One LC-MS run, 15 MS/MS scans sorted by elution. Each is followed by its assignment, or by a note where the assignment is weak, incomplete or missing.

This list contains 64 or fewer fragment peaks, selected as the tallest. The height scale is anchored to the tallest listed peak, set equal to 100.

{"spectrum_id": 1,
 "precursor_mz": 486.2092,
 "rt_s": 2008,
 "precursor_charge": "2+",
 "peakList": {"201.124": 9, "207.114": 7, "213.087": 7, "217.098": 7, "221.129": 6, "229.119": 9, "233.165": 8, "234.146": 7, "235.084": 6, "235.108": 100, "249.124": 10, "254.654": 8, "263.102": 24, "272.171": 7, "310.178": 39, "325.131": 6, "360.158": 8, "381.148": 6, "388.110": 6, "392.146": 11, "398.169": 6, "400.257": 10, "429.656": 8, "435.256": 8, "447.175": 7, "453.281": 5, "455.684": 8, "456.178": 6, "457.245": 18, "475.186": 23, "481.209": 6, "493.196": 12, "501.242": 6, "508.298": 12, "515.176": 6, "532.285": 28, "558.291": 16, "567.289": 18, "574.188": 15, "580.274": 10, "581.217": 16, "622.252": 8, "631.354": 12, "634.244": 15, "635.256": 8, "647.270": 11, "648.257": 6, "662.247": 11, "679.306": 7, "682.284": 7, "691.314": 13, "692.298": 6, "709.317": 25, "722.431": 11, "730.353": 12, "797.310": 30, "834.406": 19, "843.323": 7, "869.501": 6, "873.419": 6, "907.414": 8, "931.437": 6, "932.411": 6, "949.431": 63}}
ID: DFETFYK and a sodium ion in place of a proton (+21.982 Da), position not fixed by the fragments
Match probability: 90%
Other possibilities: none close
Neutral mass: 970.404 Da
Fragment annotation:
310.18 y2 +YK
457.25 y3 +F
558.29 y4 +T
709.32 y5 +E(na)
263.10 b2 +DF
515.18 b4 +E(na)T
662.25 b5 +F
691.31 y5-18
692.30 y5-17
235.11 a2
634.24 a5

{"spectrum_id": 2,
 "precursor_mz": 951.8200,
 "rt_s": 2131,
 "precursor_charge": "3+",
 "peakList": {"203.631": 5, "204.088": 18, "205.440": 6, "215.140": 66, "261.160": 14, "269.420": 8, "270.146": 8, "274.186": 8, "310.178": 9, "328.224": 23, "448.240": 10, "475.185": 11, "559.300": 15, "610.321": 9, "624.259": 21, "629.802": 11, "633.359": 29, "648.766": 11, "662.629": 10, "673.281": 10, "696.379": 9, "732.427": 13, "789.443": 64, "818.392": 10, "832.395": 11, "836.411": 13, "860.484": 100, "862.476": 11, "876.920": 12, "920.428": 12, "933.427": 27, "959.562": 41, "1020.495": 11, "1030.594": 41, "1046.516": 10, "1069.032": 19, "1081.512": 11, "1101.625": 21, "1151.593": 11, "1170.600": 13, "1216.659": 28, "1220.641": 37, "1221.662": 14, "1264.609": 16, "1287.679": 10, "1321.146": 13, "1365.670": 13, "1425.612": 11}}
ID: TIIFENPHGAAVDSNADAAVAGVK(cam)ETAK
Match probability: 70%
Other possibilities: none close
Neutral mass: 2852.438 Da
Fragment annotation:
448.24 y4
633.36 y5 +K(cam)
732.43 y6 +V
789.44 y7 +G
860.48 y8 +A
959.56 y9 +V
1030.59 y10 +A
1101.63 y11 +A
1216.66 y12 +D
1287.68 y13 +A
215.14 b2 +TI
328.22 b3 +I
1151.59 b11
1365.67 b13 +VD
876.92 b17(2+)
261.16 internal-IF

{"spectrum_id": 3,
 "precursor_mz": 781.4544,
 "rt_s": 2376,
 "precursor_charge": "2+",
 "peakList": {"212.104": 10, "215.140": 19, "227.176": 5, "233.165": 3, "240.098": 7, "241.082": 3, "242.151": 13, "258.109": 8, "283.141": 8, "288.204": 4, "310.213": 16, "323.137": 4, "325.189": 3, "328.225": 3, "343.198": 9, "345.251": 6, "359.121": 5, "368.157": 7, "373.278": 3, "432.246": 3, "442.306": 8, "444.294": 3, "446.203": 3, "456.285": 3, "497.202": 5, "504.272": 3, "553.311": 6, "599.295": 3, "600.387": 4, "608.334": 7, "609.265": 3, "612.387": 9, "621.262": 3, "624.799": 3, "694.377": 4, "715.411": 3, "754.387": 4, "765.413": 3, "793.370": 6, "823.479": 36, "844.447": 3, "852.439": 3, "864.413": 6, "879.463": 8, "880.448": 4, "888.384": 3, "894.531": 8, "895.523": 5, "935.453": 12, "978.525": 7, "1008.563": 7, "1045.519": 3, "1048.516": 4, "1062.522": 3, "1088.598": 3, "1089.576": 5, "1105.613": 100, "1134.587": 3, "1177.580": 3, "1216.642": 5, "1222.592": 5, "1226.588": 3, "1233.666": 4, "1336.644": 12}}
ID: ITLQPNAPNPAGVLR picked at isotope +1
Match probability: 99%
Other possibilities: none close
Explained intensity: 58% | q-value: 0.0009 | Neutral mass: 1560.894 Da (M+1 peak)
Fragment annotation:
288.20 y2 +LR
444.29 y4 +GV
612.39 y6 +PA
823.48 y8 +PN
894.53 y9 +A
1008.56 y10 +N
1105.61 y11 +P
553.31 y11(2+)
1233.67 y12 +Q
215.14 b2 +IT
328.23 b3 +L
456.29 b4 +Q
1088.60 y11-17
1216.64 y12-17
715.41 y14-18(2+)
310.21 b3-18
212.10 internal-PN
242.15 internal-LQ
283.14 internal-PNA
325.19 internal-PAGV
343.20 internal-TLQ

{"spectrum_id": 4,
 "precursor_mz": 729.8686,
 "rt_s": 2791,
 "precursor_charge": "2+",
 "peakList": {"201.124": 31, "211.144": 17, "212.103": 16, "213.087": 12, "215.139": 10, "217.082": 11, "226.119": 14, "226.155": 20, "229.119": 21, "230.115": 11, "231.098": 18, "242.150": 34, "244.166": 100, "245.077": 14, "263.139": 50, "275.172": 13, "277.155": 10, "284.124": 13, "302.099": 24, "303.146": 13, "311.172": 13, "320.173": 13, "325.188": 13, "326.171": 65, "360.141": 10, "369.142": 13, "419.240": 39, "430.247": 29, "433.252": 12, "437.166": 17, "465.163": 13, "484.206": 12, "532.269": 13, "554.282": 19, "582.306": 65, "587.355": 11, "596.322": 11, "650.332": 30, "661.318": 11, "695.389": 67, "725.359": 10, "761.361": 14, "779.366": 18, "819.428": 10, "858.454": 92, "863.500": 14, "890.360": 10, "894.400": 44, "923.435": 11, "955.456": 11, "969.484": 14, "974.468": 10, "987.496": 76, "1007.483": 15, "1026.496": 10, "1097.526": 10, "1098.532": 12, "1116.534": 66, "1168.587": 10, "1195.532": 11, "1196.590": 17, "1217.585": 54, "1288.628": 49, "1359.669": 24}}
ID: VAATEEYLYRPF
Match probability: 99%
Other possibilities: none close
Error: +2.4 ppm | Explained intensity: 48% | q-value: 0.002 | Protein: Apolipophorin isoform X1 (LOC113521068, A0A6J1X726) | Neutral mass: 1457.723 Da
Fragment annotation:
263.14 y2 +PF
419.24 y3 +R
582.31 y4 +Y
695.39 y5 +L
858.45 y6 +Y
987.50 y7 +E
1116.53 y8 +E
1217.59 y9 +T
1288.63 y10 +A
1359.67 y11 +A
242.15 b3 +VAA
1196.59 b10
969.48 y7-18
1098.53 y8-18
325.19 b4-18
213.09 internal-TE-18
231.10 internal-TE
277.16 internal-YL
320.17 internal-YR
360.14 internal-TEE
596.32 internal-YLYR

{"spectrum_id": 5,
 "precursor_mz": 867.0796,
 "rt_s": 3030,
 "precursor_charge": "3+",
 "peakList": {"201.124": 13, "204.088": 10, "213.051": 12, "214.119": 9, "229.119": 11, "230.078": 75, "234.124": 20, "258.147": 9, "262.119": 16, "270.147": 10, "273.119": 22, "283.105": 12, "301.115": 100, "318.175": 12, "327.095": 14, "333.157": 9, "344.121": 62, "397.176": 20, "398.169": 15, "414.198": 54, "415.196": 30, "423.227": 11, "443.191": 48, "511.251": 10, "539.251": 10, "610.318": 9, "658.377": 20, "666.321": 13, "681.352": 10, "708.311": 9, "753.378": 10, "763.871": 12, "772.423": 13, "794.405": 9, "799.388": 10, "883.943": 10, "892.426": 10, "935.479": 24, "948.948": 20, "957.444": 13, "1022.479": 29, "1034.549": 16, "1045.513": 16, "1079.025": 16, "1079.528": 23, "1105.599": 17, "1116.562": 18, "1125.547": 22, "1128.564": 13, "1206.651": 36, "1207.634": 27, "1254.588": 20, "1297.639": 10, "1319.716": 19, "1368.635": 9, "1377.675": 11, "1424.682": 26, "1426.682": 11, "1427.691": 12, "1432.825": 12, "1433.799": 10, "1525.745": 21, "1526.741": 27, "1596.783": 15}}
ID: NDNVIFN(deam)NAATGLETTEKQDFEK
Match probability: 50%
Other possibilities: NDNVIFNN(deam)AATGLETTEKQDFEK (confidence 35%)
Protein: Transferrin (LOC113509694, Q6UQ29) | Neutral mass: 2598.217 Da
Fragment annotation (first sequence):
423.23 y3 +FEK
794.41 y6 +KQD
1125.55 y9 +TTE
1254.59 y10 +E
1424.68 y12 +GL
1525.75 y13 +T
1596.78 y14 +A
948.95 y17(2+) +N(deam)NA
1022.48 y18(2+) +F
1079.03 y19(2+) +I
1128.56 y20(2+) +V
230.08 b2 +ND
344.12 b3 +N
443.19 b4 +V
258.15 y2-18
213.05 b2-17
327.10 b3-17
539.25 b5-17
415.20 a4
301.12 internal-N(deam)NA
1079.53 y19(2+) M+1
1526.74 y13 M+1

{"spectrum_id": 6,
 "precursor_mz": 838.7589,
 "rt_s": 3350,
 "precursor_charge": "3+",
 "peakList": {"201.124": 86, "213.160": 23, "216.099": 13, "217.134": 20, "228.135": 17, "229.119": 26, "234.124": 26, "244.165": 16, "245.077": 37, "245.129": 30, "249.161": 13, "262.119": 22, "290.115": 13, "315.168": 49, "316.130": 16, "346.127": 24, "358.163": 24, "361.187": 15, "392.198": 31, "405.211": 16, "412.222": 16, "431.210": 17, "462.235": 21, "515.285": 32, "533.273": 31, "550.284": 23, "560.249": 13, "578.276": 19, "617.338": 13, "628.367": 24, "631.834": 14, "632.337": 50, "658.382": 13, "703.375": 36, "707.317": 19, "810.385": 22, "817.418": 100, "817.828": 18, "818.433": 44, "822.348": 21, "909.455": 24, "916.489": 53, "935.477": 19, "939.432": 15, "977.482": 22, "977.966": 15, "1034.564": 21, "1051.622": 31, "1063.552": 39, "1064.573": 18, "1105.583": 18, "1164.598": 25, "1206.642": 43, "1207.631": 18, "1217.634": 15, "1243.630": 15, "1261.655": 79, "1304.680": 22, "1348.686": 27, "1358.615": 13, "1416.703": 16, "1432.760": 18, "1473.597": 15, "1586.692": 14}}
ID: IVSTNIVYGSMSPTFVNAVQTER picked at isotope +1
Match probability: 90%
Other possibilities: none close
Explained intensity: 36% | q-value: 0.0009 | Neutral mass: 2513.255 Da (M+1 peak)
Fragment annotation:
405.21 y3 +TER
533.27 y4 +Q
632.34 y5 +V
703.38 y6 +A
817.42 y7 +N
916.49 y8 +V
1063.55 y9 +F
1164.60 y10 +T
1261.66 y11 +P
1348.69 y12 +S
213.16 b2 +IV
515.29 b5 +STN
628.37 b6 +I
1034.56 b10
1243.63 y11-18
361.19 internal-FVN
462.24 internal-TFVN

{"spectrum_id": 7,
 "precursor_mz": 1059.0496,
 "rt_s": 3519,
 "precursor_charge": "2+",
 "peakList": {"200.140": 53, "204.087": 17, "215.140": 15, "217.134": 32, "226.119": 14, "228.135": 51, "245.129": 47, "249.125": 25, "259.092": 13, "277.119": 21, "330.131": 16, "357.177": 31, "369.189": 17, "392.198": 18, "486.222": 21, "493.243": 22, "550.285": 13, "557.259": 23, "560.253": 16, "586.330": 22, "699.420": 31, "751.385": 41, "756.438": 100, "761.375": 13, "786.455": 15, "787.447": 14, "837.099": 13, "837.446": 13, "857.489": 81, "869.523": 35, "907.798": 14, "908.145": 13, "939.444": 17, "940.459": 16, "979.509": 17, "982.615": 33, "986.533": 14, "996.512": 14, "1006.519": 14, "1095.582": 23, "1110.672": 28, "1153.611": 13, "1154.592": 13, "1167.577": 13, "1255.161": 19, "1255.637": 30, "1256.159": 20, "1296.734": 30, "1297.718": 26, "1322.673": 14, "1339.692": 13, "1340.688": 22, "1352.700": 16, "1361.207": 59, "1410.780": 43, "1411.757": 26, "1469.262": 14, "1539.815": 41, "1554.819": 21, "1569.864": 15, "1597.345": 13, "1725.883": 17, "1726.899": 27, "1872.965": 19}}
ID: FPFWENGEQLIGPLK(cam)ER
Match probability: 55%
Other possibilities: FPFWENGEQLIGPLKE(cam)R (confidence 20%)
Neutral mass: 2116.085 Da
Fragment annotation (first sequence):
699.42 y5
756.44 y6 +G
869.52 y7 +I
982.62 y8 +L
1110.67 y9 +Q
1296.73 y11 +GE
1410.78 y12 +N
1539.82 y13 +E
1725.88 y14 +W
1872.97 y15 +F
245.13 b2 +FP
392.20 b3 +F
217.13 a2
560.25 internal-PFWE
1726.90 y14 M+1

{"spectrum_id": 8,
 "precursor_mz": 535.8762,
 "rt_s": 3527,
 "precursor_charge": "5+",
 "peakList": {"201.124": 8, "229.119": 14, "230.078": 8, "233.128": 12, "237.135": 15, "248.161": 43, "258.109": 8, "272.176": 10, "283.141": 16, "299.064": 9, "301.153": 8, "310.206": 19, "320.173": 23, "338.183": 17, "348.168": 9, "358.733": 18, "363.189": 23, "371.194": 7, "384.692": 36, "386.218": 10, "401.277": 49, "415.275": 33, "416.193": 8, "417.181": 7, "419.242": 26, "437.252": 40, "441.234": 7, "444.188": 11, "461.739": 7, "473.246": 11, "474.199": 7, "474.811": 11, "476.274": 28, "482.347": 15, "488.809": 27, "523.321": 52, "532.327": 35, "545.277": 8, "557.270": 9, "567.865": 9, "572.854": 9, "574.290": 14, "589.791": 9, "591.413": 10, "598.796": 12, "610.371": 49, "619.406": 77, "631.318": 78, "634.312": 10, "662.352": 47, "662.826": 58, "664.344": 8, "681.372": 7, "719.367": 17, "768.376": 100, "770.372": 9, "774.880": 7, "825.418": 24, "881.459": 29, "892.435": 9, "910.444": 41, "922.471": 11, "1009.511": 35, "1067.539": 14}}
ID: VHTVPFGDGVVELGAEWIHGTSPNR picked at isotope +1
Match probability: 99%
Other possibilities: none close
Explained intensity: 49% | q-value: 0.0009 | Neutral mass: 2674.345 Da (M+1 peak)
Fragment annotation:
386.22 y3 +PNR
473.25 y4 +S
631.32 y6 +GT
768.38 y7 +H
384.69 y7(2+)
881.46 y8 +I
441.23 y8(2+)
1067.54 y9 +W
598.80 y10(2+) +E
634.31 y11(2+) +A
662.83 y12(2+) +G
719.37 y13(2+) +L
237.14 b2 +VH
338.18 b3 +T
437.25 b4 +V
681.37 b6 +PF
910.44 b9 +GDG
1009.51 b10 +V
557.27 y5-17
589.79 y10-18(2+)
774.88 y14-18(2+)
320.17 b3-18
419.24 b4-18
892.44 b9-18
201.12 internal-TV
229.12 internal-VE
230.08 internal-GDG
258.11 internal-GAE
371.19 internal-DGVV
417.18 internal-PFGD
444.19 internal-GAEW
474.20 internal-PFGDG

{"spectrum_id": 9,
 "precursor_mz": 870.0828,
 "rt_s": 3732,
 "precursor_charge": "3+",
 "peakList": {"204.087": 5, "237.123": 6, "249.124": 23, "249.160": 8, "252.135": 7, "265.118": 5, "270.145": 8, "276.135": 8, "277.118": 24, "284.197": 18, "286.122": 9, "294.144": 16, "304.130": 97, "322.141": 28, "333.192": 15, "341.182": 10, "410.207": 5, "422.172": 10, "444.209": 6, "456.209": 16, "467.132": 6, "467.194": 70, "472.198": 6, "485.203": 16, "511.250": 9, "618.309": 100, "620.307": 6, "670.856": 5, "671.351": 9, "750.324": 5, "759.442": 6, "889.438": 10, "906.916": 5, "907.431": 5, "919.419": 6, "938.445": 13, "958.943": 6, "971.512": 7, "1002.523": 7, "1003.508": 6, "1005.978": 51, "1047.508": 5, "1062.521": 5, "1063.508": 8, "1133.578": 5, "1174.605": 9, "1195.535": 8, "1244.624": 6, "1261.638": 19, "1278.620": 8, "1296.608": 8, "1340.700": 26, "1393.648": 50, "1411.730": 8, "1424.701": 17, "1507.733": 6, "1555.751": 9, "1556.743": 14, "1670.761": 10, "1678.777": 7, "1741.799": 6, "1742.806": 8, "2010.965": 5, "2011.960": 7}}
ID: (cam)-YTYIPTAADMYSTALRDPGMWK
Match probability: 70%
Other possibilities: none close
Neutral mass: 2607.227 Da
Fragment annotation:
333.19 y2 +WK
618.31 y5 +PGM
889.44 y7 +RD
1002.52 y8 +L
1174.61 y10 +TA
1261.64 y11 +S
1424.70 y12 +Y
1555.75 y13 +M
1670.76 y14 +D
1741.80 y15 +A
906.92 y16(2+) +A
2010.97 y18 +PT
1005.98 y18(2+)
1062.52 y19(2+) +I
322.14 b2 +(cam)-YT
485.20 b3 +Y
1244.62 y11-17
304.13 b2-18
467.19 b3-18
294.14 a2
237.12 internal-TY-28
252.14 internal-PTA-18
265.12 internal-TY
270.15 internal-PTA
286.12 internal-PGM
341.18 internal-PTAA
456.21 internal-PTAAD
1556.74 y13 M+1
1742.81 y15 M+1
2011.96 y18 M+1

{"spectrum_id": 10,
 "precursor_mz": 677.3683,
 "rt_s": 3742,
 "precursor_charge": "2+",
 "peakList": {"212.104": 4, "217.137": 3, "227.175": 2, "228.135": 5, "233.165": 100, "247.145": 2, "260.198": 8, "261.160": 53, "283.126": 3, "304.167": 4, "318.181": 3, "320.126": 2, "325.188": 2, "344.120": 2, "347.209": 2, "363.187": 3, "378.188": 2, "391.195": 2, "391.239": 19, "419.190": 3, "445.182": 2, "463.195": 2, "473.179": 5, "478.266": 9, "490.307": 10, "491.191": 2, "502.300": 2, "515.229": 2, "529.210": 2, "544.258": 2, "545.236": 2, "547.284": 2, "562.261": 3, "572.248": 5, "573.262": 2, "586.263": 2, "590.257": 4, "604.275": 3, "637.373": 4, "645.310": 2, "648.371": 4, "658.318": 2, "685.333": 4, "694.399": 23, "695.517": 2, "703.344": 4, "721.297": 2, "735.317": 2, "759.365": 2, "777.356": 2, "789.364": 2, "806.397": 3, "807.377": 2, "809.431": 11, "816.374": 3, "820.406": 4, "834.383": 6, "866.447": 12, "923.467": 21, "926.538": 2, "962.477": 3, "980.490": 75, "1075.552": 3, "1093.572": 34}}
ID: FLLGGGN(deam)GFVMLK
Match probability: 99%
Other possibilities: none close
Error: +4.3 ppm | Explained intensity: 75% | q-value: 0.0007 | Protein: Apyrase-like (LOC113513908, A0ABM3MKM9) | Neutral mass: 1352.722 Da
Fragment annotation:
260.20 y2 +LK
391.24 y3 +M
490.31 y4 +V
637.37 y5 +F
694.40 y6 +G
809.43 y7 +N(deam)
866.45 y8 +G
923.47 y9 +G
980.49 y10 +G
1093.57 y11 +L
261.16 b2 +FL
233.17 a2
227.18 internal-LL
228.14 internal-LGG
247.15 internal-FV
304.17 internal-GFV
320.13 internal-N(deam)GF
378.19 internal-FVM
419.19 internal-N(deam)GFV

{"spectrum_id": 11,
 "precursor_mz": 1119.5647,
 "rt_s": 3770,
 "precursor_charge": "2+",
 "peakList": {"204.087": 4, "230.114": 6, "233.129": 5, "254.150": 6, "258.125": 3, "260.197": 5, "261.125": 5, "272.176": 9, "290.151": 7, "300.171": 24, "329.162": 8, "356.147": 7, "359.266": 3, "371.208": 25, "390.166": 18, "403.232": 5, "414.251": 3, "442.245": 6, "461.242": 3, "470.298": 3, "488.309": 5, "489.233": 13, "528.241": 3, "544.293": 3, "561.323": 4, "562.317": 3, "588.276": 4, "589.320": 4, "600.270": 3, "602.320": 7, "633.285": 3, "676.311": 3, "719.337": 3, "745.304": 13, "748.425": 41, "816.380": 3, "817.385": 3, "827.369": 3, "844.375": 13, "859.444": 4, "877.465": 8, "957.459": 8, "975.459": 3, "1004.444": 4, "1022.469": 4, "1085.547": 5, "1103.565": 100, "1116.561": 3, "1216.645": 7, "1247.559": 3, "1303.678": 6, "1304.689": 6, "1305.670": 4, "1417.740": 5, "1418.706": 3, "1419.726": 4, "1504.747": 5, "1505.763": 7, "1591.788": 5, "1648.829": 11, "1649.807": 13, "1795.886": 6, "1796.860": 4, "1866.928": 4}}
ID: LWAAFGSSNSIPEEPYEVLK picked at isotope +1
Match probability: 99%
Other possibilities: none close
Explained intensity: 77% | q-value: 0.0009 | Protein: Uncharacterized protein LOC113510482 (LOC113510482, A0A6J1WG68) | Neutral mass: 2237.115 Da (M+1 peak)
Fragment annotation:
260.20 y2 +LK
359.27 y3 +V
488.31 y4 +E
748.43 y6 +PY
877.47 y7 +E
1103.57 y9 +PE
1216.65 y10 +I
1303.68 y11 +S
1417.74 y12 +N
1504.75 y13 +S
1591.79 y14 +S
1648.83 y15 +G
1795.89 y16 +F
1866.93 y17 +A
300.17 b2 +LW
371.21 b3 +A
442.25 b4 +A
589.32 b5 +F
470.30 y4-18
1085.55 y9-18
1004.44 b10-17
1116.56 b11-18
272.18 a2
414.25 a4
561.32 a5
233.13 internal-PY-28
258.13 internal-WA
261.13 internal-PY
290.15 internal-AAF
329.16 internal-WAA
356.15 internal-PEE
390.17 internal-EPY
489.23 internal-PYEV
602.32 internal-PYEVL
745.30 internal-PEEPYE
1304.69 y11 M+1
1505.76 y13 M+1

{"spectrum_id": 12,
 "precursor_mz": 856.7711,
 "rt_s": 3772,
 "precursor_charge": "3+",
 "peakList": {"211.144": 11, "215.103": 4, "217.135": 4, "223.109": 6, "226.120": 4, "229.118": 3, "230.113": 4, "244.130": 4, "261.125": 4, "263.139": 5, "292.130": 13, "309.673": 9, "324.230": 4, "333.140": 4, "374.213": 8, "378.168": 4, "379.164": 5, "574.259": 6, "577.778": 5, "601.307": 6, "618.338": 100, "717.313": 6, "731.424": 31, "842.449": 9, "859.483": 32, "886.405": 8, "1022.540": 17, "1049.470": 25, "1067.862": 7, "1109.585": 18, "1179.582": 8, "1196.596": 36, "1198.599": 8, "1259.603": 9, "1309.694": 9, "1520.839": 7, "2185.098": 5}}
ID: DKYQTSYYPLLSSYQLPFAQR
Match probability: 99%
Other possibilities: none close
Error: +8.5 ppm | Explained intensity: 84% | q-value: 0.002 | Protein: Arylphorin (LOC113516268, Q24995) | Neutral mass: 2567.291 Da
Fragment annotation:
374.21 y3 +AQR
618.34 y5 +PF
309.67 y5(2+)
731.42 y6 +L
859.48 y7 +Q
1022.54 y8 +Y
1109.59 y9 +S
1196.60 y10 +S
1309.69 y11 +L
244.13 b2 +DK
886.41 b7
1049.47 b8 +Y
1259.60 b10 +PL
601.31 y5-17
842.45 y7-17
1179.58 y10-17
226.12 b2-18
211.14 internal-PL
230.11 internal-QT
261.13 internal-YP
292.13 internal-YQ
324.23 internal-PLL
379.16 internal-SYQ

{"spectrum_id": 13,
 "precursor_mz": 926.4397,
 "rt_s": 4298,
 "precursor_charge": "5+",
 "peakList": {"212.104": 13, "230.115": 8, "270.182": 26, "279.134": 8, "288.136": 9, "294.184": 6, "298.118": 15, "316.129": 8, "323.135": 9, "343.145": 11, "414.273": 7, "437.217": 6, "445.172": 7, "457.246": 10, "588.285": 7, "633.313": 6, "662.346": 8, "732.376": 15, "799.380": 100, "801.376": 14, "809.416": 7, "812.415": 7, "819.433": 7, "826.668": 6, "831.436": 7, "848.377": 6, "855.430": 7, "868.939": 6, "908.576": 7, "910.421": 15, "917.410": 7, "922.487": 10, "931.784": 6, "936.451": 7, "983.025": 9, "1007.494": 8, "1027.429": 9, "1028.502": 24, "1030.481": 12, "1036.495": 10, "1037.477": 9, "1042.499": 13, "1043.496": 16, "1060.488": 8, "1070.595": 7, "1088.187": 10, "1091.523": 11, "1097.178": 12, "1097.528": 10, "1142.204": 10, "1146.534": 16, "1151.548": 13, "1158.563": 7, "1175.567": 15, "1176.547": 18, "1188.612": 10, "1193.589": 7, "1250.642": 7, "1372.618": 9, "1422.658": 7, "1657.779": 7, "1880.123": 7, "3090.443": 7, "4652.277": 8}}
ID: EWEPMKEFVVDNKPFGYPFDRPVTESYYFTQPNMYFK picked at isotope +2
Match probability: 90%
Other possibilities: none close
Explained intensity: 48% | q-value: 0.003 | Protein: Arylphorin-like (LOC113516215, A0ABM3N0F0) | Neutral mass: 4627.162 Da (M+2 peak)
Fragment annotation:
294.18 y2 +FK
457.25 y3 +Y
588.29 y4 +M
799.38 y6 +PN
1028.50 y8 +TQ
1175.57 y9 +F
917.41 y22(3+)
316.13 b2 +EW
445.17 b3 +E
801.38 b6 +PMK
1176.55 b9 +EFV
1097.53 b18(2+)
1042.50 b26(3+)
910.42 y7-17
298.12 b2-18
1372.62 b11-18
288.14 a2
212.10 internal-PN
230.12 internal-TQ
343.15 internal-PNM
633.31 internal-PMKEF
732.38 internal-PMKEFV

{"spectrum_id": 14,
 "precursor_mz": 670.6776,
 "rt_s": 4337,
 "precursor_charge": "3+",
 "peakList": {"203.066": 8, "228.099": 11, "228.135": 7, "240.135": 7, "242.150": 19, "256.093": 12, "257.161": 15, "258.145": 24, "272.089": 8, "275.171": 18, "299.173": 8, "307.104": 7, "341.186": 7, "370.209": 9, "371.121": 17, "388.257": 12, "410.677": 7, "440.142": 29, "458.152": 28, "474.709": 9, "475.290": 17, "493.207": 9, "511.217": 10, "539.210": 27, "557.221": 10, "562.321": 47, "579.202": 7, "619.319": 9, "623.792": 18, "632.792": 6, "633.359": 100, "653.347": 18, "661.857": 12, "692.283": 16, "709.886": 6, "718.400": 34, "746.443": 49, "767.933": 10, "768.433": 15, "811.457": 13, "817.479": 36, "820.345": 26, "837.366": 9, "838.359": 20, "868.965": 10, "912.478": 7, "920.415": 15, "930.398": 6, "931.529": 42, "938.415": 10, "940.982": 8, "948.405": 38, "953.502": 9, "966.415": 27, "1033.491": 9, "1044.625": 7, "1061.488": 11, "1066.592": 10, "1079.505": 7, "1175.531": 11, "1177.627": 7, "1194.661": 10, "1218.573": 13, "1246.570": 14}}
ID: unassigned
Neutral mass: 2009.011 Da

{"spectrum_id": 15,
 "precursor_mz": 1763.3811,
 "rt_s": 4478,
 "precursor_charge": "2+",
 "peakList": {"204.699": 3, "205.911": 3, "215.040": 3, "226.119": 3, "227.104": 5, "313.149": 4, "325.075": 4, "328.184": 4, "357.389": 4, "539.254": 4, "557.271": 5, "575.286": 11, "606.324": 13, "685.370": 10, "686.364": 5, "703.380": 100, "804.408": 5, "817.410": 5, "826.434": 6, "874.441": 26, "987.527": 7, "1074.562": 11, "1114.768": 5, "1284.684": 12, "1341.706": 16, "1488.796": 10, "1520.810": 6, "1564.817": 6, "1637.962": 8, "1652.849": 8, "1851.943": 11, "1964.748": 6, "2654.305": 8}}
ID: YAVSGPAPEPLSNYLDAQYFGPISIGNPPQSFK picked at isotope +1
Match probability: 55%
Other possibilities: YAVSGPAPEPLSNYLDAQ(deam)YFGPISIGNPPQSFK (confidence 25%); YAVSGPAPEPLSN(deam)YLDAQYFGPISIGNPPQSFK (confidence 10%)
Protein: Cathepsin D (LOC113509730, A0A6J1WFY8) | Neutral mass: 3524.748 Da (M+1 peak)
Fragment annotation (first sequence):
606.32 y5
703.38 y6 +P
817.41 y7 +N
874.44 y8 +G
987.53 y9 +I
1074.56 y10 +S
1284.68 y12 +PI
1341.71 y13 +G
1488.80 y14 +F
575.29 b6
685.37 y6-18
686.36 y6-17
557.27 b6-18
226.12 internal-PQ
227.10 internal-PE
313.15 internal-PQS

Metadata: The sample comes from Galleria mellonella. The sample: material: saliva; time: larva; medium: beeswax. Digested with trypsin. The measurements were made on Q Exactive HF.